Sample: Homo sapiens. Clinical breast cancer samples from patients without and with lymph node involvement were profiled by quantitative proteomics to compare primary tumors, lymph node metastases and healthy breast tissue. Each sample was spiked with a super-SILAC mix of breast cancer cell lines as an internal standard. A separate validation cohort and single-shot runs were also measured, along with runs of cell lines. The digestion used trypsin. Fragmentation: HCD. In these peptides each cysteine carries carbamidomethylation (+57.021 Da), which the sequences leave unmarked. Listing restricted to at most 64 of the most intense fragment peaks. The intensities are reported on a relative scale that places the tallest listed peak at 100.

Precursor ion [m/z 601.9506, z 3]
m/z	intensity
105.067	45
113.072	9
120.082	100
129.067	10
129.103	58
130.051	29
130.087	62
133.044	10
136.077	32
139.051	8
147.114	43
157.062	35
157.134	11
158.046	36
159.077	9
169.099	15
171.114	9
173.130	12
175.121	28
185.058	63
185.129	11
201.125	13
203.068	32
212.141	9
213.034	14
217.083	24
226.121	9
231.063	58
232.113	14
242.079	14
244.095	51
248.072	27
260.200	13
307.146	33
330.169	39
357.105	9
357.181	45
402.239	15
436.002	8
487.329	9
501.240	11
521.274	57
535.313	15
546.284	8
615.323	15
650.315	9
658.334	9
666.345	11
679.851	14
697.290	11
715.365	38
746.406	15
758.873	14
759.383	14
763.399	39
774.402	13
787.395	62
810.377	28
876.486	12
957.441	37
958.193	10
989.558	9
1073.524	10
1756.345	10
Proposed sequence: N(+0.98)DGSAERPYFMSSTLK 0.99
Molecular formula: C77H118N20O28S
Calculated mass: 1802.8145 Da
Precursor mass error: +8.6 ppm
Intensity explained: 38%
From protein: Choline transporter-like protein 2 (SLC44A2, Q8IWA5)
Residues: 678-693
Order not fixed by the main ion series: N1-D2, P8-F10, S12-T14
Identified fragments: 147.114 y1+, 260.200 y2+, 535.313 y5+, 666.345 y6+, 1073.524 y9+, 615.323 y10++, 679.851 y11++, 715.365 y12++, 758.873 y13++, 787.395 y14++, 231.063 b2+, 129.103 y1-H2O+, 130.087 y1-NH3+, 357.105 b4-H2O+, 203.068 a2+, 120.082 imm. F, 136.077 imm. Y